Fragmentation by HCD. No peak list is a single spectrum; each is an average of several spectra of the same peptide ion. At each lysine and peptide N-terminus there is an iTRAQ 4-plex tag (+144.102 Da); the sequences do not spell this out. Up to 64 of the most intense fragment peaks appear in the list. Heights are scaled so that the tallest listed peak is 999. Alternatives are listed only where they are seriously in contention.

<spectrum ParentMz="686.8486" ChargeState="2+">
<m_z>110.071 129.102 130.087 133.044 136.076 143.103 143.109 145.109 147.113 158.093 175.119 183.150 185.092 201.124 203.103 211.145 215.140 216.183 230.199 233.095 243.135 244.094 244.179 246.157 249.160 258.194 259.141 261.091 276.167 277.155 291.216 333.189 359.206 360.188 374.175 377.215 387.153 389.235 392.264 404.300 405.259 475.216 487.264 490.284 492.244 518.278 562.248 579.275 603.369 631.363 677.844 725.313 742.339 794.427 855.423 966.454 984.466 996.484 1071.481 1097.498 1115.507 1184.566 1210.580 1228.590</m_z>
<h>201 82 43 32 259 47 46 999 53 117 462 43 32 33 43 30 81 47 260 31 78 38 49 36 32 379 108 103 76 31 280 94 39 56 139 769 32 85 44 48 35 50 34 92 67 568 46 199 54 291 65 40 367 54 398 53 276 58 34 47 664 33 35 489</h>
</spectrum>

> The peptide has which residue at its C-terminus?
That is arginine (R).

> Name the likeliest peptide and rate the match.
{"IMELYSDTTR": "confident, 99%"}

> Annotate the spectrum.
immonium Y = 136.08; whole tag = 145.11; y1-NH3+ = 158.09; y1+ = 175.12; internal TT-H2O = 185.09; internal TT = 203.10; internal EL-CO = 215.14; a1+ = 230.20; internal ME-CO = 233.10; internal EL = 243.14; internal LY-CO = 249.16; b1+ = 258.19; y2-NH3+ = 259.14; internal ME = 261.09; y2+ = 276.17; internal LY = 277.16; y3-H2O+ = 359.21; y3-NH3+ = 360.19; internal MEL = 374.18; y3+ = 377.22; b2+ = 389.24; y4-NH3+ = 475.22; a3+ = 490.28; y4+ = 492.24; b3+ = 518.28; y5-NH3+ = 562.25; y5+ = 579.28; a4+ = 603.37; b4+ = 631.36; prec-H2O++ = 677.84; y6-NH3+ = 725.31; y6+ = 742.34; b5+ = 794.43; y7+ = 855.42; y8-H2O+ = 966.45; y8+ = 984.47; b7+ = 996.48; y9+ = 1115.51

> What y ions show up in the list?
y1, y2, y3, y4, y5, y6, y7, y8 and y9.